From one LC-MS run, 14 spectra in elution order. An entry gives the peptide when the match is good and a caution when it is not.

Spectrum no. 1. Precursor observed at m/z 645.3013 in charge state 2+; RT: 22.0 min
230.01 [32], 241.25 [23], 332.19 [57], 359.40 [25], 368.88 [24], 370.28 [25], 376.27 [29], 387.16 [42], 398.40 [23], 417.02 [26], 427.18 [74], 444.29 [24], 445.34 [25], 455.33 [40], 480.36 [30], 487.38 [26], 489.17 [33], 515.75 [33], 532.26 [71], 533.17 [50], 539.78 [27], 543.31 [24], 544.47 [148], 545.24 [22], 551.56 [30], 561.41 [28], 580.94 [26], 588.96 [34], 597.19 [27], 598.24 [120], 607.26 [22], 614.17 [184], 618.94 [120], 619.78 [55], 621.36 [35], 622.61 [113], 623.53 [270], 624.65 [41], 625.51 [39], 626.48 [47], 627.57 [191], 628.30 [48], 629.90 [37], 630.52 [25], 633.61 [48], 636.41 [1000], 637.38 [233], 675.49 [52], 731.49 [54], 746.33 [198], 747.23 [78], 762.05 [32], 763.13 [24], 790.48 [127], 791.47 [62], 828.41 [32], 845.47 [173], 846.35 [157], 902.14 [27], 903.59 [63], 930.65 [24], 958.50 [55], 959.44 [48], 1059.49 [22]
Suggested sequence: DN[+0.9840]TIVVDGQGDR, 70%; alternatively something else, 30%
Matched peaks:
332.19	b3
427.18	b4-H2O
445.34	b4
532.26	y5
544.47	b5
636.41	precursor-H2O²⁺
746.33	y7
747.23	y7 isotope
828.41	y8-NH3
845.47	y8
958.50	y9
1059.49	y10

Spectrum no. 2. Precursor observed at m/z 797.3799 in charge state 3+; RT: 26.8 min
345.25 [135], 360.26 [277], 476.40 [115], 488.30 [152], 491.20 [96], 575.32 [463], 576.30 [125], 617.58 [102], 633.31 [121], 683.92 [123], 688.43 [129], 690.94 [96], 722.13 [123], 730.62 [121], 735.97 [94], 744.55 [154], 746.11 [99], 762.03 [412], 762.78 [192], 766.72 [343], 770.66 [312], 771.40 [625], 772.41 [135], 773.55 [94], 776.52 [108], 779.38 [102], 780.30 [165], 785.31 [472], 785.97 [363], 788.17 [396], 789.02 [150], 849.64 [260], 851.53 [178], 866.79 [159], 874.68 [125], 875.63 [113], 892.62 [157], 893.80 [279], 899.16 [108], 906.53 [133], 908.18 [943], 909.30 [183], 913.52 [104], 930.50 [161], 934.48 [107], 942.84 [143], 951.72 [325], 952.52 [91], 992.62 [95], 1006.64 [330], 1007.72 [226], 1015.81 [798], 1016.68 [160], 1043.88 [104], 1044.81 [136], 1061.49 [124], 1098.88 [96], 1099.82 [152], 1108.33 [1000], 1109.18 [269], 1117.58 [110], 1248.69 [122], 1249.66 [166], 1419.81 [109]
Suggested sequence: HLPQGYDTMLTSDGANLSQGQR picked at isotope +1, 90%
Bonds covered: 9 of 21 | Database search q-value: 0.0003
Matched peaks:
360.26	y3
476.40	b4
488.30	y4
575.32	y5
576.30	y5 isotope
617.58	y12²⁺
688.43	y6
730.62	b13²⁺ or y14-H2O²⁺
785.31	b15-H2O²⁺ or y7-NH3
851.53	b16²⁺
899.16	b17-H2O²⁺
908.18	b17²⁺
913.52	y9-NH3
930.50	y9
951.72	b18²⁺
1006.64	b19-H2O²⁺
1015.81	b19²⁺
1043.88	b20²⁺
1108.33	b21²⁺

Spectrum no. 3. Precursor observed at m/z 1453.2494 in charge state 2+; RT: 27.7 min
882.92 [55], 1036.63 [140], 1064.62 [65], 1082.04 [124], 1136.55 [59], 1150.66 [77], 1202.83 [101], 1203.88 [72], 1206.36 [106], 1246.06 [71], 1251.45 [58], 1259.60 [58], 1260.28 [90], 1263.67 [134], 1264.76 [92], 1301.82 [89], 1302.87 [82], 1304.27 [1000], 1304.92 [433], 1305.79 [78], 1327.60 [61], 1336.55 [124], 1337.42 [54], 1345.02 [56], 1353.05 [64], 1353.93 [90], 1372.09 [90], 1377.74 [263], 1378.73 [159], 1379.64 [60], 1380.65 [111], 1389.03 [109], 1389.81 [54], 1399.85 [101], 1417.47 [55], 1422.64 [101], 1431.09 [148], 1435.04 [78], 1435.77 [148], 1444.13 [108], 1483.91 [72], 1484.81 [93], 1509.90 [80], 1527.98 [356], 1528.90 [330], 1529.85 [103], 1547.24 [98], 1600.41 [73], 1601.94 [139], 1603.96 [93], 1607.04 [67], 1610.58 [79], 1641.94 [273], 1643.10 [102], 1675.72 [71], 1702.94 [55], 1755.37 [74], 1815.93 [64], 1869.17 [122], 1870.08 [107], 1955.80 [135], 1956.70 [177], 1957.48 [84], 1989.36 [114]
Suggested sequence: TVGENIEGVHNLNPEVIRPVENPYSK picked at isotope +1, 99%
Bonds covered: 12 of 25 | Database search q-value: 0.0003 | From protein: Dihydroxy-acid dehydratase (ilvD, A0ABT5USW9) | Protein's organism: Eubacterium limosum
Matched peaks:
1036.63	b10
1082.04	y19²⁺
1150.66	b11
1202.83	y10
1203.88	y10 isotope
1206.36	b22²⁺
1263.67	b12
1264.76	b12 isotope
1301.82	y11
1302.87	y11 isotope
1336.55	b24²⁺
1353.05	y24²⁺
1377.74	b13
1378.73	b13 isotope
1431.09	y12
1444.13	precursor-H2O²⁺
1509.90	y13-H2O
1527.98	y13
1528.90	y13 isotope
1603.96	b15
1641.94	y14
1643.10	y14 isotope
1702.94	b16
1815.93	b17
1869.17	y16
1870.08	y16 isotope

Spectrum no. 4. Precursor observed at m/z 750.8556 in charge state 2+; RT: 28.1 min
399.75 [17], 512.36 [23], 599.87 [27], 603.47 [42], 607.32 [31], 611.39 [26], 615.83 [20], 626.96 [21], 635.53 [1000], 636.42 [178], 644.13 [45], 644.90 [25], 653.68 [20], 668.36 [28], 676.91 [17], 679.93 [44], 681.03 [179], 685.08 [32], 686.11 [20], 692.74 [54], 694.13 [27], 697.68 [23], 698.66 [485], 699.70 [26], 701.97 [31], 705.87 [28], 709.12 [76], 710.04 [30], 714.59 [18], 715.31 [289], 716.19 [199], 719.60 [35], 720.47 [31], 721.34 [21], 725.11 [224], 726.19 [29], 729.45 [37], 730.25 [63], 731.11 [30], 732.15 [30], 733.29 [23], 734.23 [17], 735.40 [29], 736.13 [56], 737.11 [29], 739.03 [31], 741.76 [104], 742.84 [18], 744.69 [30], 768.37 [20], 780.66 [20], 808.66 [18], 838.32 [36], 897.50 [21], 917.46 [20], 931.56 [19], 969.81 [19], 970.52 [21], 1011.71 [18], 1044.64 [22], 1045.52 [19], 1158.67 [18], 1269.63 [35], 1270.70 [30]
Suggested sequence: MVPQFENAAFAM[+15.9949]K picked at isotope +1, 99%
Bonds covered: 5 of 12 | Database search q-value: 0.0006
Matched peaks:
512.36	y4
603.47	b5
635.53	y11²⁺
715.31	b6-NH3
768.37	y7
897.50	y8
917.46	b8
970.52	b9-H2O
1269.63	y11
1270.70	y11 isotope

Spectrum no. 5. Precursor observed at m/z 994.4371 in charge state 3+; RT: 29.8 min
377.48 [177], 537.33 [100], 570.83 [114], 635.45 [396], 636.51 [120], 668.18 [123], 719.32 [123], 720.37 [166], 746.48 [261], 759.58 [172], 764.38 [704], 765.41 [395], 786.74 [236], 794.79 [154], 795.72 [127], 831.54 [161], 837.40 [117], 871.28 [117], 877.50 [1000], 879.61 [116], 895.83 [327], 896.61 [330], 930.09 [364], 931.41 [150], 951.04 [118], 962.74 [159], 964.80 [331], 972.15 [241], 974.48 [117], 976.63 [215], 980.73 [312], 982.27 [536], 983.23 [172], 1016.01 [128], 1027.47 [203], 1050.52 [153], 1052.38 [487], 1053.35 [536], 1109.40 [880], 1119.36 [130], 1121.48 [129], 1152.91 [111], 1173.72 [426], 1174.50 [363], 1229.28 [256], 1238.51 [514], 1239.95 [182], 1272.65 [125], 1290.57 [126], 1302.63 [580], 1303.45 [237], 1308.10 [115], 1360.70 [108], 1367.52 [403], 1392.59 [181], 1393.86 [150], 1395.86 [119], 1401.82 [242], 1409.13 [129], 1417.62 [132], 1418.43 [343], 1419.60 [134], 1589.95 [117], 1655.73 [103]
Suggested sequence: EENGEAAKDTDEEAVSDAEIIEEEETK picked at isotope +1, 90%
Bonds covered: 10 of 26 | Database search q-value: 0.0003
Matched peaks:
377.48	y3
635.45	y5
636.51	y5 isotope
746.48	y13²⁺
764.38	y6
765.41	y6 isotope
794.79	b15²⁺
877.50	y7
895.83	b17²⁺
931.41	b18²⁺
1027.47	b10-H2O
1052.38	b20²⁺
1109.40	b21²⁺
1119.36	y9
1173.72	b22²⁺
1229.28	b23-H2O²⁺
1238.51	b23²⁺
1302.63	b24²⁺
1367.52	b25²⁺
1392.59	y12

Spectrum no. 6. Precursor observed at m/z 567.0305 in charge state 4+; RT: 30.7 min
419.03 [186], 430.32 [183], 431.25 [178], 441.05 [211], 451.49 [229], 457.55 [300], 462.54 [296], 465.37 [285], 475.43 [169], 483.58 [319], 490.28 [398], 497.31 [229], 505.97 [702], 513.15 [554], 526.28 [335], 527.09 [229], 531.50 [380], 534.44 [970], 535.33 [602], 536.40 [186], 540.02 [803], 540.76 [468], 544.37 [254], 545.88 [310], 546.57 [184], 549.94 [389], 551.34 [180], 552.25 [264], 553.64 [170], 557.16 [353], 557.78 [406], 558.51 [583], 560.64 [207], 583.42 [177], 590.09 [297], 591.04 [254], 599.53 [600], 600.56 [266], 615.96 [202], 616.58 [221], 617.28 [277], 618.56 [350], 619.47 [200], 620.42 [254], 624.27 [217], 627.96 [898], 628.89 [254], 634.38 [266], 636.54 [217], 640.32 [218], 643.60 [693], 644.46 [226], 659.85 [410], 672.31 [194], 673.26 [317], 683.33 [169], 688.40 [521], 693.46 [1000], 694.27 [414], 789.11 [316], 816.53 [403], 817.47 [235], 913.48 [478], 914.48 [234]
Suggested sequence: DAN[+0.9840]GAHITVVSMGPPQADDVLR picked at isotope +1, 75%; alternatively something else, 25%
Matched peaks:
430.32	b5
490.28	b10²⁺
599.53	b12²⁺
617.28	y5
627.96	b13²⁺
643.60	y12²⁺
688.40	y6
789.11	b16²⁺
816.53	y7
817.47	y7 isotope
913.48	y8
914.48	y8 isotope

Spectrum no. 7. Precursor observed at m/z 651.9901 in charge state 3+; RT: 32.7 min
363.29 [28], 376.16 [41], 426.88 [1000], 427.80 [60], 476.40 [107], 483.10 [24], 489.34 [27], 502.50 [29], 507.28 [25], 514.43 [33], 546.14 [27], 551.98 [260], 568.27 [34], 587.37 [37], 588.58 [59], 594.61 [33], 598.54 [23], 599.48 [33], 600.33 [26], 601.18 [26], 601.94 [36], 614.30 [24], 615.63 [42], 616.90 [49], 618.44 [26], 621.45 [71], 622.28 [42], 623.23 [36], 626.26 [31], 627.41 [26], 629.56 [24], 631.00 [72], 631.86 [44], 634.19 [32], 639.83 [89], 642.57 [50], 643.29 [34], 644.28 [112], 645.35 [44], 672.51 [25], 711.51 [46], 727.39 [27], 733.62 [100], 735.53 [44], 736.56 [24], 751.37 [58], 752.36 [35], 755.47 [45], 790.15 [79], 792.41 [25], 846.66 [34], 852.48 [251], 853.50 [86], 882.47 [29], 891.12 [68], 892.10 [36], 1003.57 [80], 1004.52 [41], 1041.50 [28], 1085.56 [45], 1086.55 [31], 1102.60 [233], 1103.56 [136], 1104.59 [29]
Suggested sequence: DFLIN[+0.9840]DNAVVPPAPEGER, 50%; alternatively DFLINDN[+0.9840]AVVPPAPEGER, 40%; alternatively something else, 10%
These differ only in where the modification sits.
From protein: Aconitate hydratase (B2M23_07205, A0AAC9W2T9) | Protein's organism: Eubacterium limosum
Matched peaks, assuming the first:
376.16	b3
426.88	y8²⁺
476.40	y9²⁺
489.34	b4
551.98	b10²⁺
618.44	y12²⁺
639.83	b12-H2O²⁺
733.62	y14²⁺
755.47	y7
852.48	y8
853.50	y8 isotope
1003.57	b9
1004.52	b9 isotope
1102.60	b10
1103.56	b10 isotope

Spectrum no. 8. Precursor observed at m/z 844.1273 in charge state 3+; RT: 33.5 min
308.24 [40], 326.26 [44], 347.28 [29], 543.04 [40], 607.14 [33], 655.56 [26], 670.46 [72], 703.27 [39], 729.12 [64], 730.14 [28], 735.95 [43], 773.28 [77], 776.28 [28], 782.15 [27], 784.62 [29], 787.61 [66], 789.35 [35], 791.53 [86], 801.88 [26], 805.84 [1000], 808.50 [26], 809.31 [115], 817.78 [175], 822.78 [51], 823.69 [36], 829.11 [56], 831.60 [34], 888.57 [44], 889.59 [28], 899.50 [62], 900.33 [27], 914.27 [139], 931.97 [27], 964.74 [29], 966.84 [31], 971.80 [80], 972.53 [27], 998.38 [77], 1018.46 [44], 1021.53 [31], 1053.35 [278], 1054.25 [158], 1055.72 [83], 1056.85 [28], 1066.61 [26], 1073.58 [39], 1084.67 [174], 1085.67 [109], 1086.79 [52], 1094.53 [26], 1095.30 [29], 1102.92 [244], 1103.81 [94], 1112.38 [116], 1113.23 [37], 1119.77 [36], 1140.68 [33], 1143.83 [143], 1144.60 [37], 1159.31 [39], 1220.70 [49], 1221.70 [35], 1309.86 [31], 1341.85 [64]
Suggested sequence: DPIVYDKIEFPKPVISMAIEPK picked at isotope +1, 99%
Bonds covered: 13 of 21 | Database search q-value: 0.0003
Matched peaks:
308.24	b3-H2O
326.26	b3
607.14	y11²⁺
655.56	y12²⁺
670.46	y6-H2O
703.27	b6
729.12	y13²⁺
805.84	y21³⁺
831.60	b7
888.57	y8
889.59	y8 isotope
914.27	y16²⁺
971.80	y17²⁺
1053.35	y18²⁺
1055.72	b9-H2O
1056.85	b9-H2O isotope
1066.61	y10-H2O
1073.58	b9
1084.67	y10
1085.67	y10 isotope
1102.92	y19²⁺
1143.83	b20²⁺
1159.31	y20²⁺
1220.70	b10
1221.70	b10 isotope
1309.86	y12

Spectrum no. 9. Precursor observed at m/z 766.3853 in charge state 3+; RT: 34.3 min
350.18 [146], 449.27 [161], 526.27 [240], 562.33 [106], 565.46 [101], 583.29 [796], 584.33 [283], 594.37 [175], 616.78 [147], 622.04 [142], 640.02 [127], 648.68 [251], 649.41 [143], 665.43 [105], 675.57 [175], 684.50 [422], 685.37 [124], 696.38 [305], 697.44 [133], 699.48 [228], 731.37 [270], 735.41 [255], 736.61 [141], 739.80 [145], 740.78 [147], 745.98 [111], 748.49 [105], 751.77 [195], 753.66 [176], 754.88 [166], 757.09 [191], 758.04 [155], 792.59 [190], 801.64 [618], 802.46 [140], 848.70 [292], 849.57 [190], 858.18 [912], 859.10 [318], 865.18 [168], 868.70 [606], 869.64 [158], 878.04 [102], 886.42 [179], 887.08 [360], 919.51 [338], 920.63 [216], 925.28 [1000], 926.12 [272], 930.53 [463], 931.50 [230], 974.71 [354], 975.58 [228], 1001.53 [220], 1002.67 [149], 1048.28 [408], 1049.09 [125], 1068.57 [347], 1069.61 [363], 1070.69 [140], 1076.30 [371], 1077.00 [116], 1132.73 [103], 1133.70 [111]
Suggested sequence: SDFVLN[+0.9840]HAGILQAYALGSYEK, 55%; alternatively SDFVLNHAGILQ[+0.9840]AYALGSYEK, 40%
These differ only in where the modification sits.
From protein: Proline betaine:corrinoid methyltransferase (mtpB, P0DX09) | Protein's organism: Eubacterium limosum
Matched peaks, assuming the first:
350.18	b3
449.27	b4
526.27	y4
562.33	b5
565.46	y10²⁺
583.29	y5
584.33	y5 isotope
622.04	y11²⁺
640.02	b12-H2O²⁺
684.50	b13²⁺
696.38	y6
697.44	y6 isotope
757.09	b14-H2O²⁺
792.59	b15-H2O²⁺
801.64	b15²⁺
858.18	b16²⁺
868.70	y16²⁺
886.42	b17²⁺
925.28	y17²⁺
930.53	y8
931.50	y8 isotope
974.71	y18²⁺
1001.53	y9
1002.67	y9 isotope
1048.28	y19²⁺
1076.30	b20²⁺

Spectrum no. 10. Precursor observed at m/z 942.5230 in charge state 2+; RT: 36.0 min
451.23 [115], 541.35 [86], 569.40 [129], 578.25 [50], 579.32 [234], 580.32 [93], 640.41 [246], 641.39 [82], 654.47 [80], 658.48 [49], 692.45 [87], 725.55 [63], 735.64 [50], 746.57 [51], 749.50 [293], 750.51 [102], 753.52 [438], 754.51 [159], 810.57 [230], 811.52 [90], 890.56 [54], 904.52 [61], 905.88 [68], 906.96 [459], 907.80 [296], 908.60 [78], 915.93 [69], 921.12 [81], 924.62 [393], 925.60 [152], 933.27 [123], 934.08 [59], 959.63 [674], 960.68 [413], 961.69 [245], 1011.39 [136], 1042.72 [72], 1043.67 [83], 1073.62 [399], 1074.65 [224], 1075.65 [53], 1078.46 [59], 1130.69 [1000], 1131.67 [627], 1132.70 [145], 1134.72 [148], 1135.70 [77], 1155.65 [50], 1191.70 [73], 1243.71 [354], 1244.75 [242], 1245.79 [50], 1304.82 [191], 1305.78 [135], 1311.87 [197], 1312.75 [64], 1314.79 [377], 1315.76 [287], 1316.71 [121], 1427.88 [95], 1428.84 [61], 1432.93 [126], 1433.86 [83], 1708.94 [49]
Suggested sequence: VGEVAIAIGNPLGLQFER picked at isotope +1, 99%
Bonds covered: 10 of 17 | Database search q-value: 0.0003
Matched peaks:
451.23	y3
541.35	a6
569.40	b6
579.32	y4
580.32	y4 isotope
640.41	b7
641.39	b7 isotope
692.45	y5
725.55	a8
735.64	b8-H2O
749.50	y6
750.51	y6 isotope
753.52	b8
754.51	b8 isotope
810.57	b9
811.52	b9 isotope
924.62	b10
925.60	b10 isotope
933.27	precursor-H2O²⁺
959.63	y8
960.68	y8 isotope
1073.62	y9
1074.65	y9 isotope
1130.69	y10
1131.67	y10 isotope
1134.72	b12
1135.70	b12 isotope
1191.70	b13
1243.71	y11
1244.75	y11 isotope
1304.82	b14
1305.78	b14 isotope
1314.79	y12
1315.76	y12 isotope
1427.88	y13
1428.84	y13 isotope
1432.93	b15
1433.86	b15 isotope

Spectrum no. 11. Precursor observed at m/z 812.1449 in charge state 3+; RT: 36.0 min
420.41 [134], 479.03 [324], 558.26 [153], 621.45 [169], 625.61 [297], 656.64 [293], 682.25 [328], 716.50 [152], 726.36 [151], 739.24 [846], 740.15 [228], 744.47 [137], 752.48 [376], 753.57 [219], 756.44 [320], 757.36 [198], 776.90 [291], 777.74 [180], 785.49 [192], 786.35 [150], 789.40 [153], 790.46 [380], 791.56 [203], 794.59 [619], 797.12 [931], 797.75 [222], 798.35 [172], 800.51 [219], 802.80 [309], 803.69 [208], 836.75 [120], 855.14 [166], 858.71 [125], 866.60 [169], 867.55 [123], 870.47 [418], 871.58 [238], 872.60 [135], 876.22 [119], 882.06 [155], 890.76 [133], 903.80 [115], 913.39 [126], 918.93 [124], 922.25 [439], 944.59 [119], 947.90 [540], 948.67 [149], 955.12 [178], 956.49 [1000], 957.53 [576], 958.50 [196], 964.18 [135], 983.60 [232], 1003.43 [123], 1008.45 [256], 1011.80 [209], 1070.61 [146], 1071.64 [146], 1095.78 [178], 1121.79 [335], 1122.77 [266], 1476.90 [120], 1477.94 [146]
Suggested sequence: ALLLLEANGLIKLNPDAGLSATPK picked at isotope +2, 90%
Bonds covered: 10 of 23 | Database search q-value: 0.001
Matched peaks:
479.03	y10²⁺
625.61	b12²⁺
656.64	y13²⁺
682.25	b13²⁺
726.36	y8-H2O
739.24	b14²⁺
744.47	y8
855.14	y17²⁺
890.76	y18²⁺
955.12	y19²⁺
956.49	y10
957.53	y10 isotope
1008.45	b10
1011.80	y20²⁺
1070.61	y11
1121.79	b11
1122.77	b11 isotope
1476.90	b14

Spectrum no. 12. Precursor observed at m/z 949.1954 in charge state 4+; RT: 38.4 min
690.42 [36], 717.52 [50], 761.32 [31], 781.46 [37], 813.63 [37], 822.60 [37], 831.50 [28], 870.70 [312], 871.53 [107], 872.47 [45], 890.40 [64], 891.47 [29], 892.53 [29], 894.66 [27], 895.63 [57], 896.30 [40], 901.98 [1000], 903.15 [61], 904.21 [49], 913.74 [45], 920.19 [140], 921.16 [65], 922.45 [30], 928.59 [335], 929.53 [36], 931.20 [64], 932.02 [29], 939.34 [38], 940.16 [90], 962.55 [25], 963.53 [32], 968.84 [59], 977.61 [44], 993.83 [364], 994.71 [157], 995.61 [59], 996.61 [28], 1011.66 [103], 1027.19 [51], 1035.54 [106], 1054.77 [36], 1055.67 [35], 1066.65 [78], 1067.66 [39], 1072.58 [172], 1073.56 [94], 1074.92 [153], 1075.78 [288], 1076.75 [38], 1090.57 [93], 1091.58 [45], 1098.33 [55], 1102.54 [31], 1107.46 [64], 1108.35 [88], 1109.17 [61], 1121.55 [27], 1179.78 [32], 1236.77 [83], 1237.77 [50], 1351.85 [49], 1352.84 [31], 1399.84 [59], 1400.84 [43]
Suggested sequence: AADTEAMAESIPDNGGLYFVPAFTGLGAPHWNMNAR picked at isotope +2, 80%; alternatively AADTEAMAESIPDN[+0.9840]GGLYFVPAFTGLGAPHWNMNAR picked at isotope +1, 5%; alternatively something else, 15%
Deamidation and a 13C precursor both add about 1 Da.
Matched peaks, assuming the first:
690.42	b7
761.32	b8
870.70	y16²⁺
890.40	b9
891.47	b9 isotope
920.19	y17²⁺
928.59	y7
929.53	y7 isotope
993.83	y18²⁺
1072.58	b11-H2O
1073.56	b11-H2O isotope
1074.92	y19²⁺
1075.78	b21²⁺
1090.57	b11
1091.58	b11 isotope
1236.77	y23-H2O²⁺
1351.85	y25²⁺

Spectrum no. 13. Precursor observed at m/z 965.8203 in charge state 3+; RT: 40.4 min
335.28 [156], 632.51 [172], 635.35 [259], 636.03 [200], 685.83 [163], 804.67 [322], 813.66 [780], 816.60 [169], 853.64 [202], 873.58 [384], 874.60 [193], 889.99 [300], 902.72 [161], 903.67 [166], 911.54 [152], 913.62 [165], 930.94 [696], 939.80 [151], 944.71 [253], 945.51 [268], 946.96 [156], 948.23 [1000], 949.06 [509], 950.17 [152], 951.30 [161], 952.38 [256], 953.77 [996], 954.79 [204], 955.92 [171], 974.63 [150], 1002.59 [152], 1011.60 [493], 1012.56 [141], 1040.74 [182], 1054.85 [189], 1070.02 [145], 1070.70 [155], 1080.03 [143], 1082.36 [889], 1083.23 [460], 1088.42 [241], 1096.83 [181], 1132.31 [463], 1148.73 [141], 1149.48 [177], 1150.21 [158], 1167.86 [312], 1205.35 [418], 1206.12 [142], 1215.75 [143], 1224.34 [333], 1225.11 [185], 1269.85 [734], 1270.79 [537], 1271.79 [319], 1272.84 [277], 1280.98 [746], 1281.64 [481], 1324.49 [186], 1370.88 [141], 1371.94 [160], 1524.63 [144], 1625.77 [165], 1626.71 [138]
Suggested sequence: KASDYFYSDGTSMATPVVTGIAALLSTK picked at isotope +1, 90%
Bonds covered: 12 of 27 | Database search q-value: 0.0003
Matched peaks:
335.28	y3
632.51	y6
635.35	y13²⁺
685.83	y14²⁺
813.66	b15²⁺
816.60	y8
873.58	y9
874.60	y9 isotope
911.54	b17²⁺
974.63	y10
1002.59	b19-H2O²⁺
1011.60	b19²⁺
1096.83	b21²⁺
1132.31	b22²⁺
1167.86	b23²⁺
1224.34	b24²⁺
1269.85	y13
1270.79	y13 isotope
1280.98	b25²⁺
1324.49	b26²⁺
1370.88	y14
1524.63	b14
1625.77	b15
1626.71	b15 isotope

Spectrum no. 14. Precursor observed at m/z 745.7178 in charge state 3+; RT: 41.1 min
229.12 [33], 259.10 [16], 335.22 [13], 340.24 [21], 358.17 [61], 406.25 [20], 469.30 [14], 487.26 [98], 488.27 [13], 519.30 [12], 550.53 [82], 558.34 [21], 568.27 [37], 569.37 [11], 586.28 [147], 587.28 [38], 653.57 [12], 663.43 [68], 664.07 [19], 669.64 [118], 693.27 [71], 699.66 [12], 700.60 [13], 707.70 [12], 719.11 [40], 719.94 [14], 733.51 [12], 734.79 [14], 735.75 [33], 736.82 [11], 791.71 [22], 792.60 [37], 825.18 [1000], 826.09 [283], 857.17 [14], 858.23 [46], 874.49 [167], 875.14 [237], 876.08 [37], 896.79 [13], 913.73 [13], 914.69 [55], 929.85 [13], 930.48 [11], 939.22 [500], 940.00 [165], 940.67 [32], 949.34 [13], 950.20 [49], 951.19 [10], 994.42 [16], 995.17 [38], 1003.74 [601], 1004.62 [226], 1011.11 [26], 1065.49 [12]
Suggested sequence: DLEEVPDMVLDALNIHPVSK picked at isotope +1, 90%
Bonds covered: 5 of 19 | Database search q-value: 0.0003 | From protein: Lon protease (lon, A0ABT5ULE0) | Protein's organism: Eubacterium limosum
Matched peaks:
229.12	b2
340.24	b3-H2O
358.17	b3
487.26	b4
488.27	b4 isotope
550.53	y15³⁺
558.34	a5
568.27	b5-H2O
569.37	b5-H2O isotope
586.28	b5
587.28	b5 isotope
669.64	y18³⁺
719.11	y13²⁺
825.18	y15²⁺
874.49	y16²⁺
939.22	y17²⁺
1003.74	y18²⁺

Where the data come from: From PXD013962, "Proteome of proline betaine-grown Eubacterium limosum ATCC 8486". Material from Eubacterium limosum was analysed. The study asks which enzymes let the human gut acetogen Eubacterium limosum demethylate proline betaine to N-methyl proline. Cells grown on defined medium with proline betaine were profiled by proteomics, and the proteomes were compared with lactate-grown cells to find the proline betaine:tetrahydrofolate methyltransferase system. Recorded for this sample: strain: ATCC 8486; material: cells; medium: defined medium with 50 mM proline betaine; treatment: growth substrate proline betaine. Digestion of the proteins employed trypsin. Measurements were performed with Orbitrap Fusion as the instrument. Expect fragment mass errors of up to 0.5 m/z.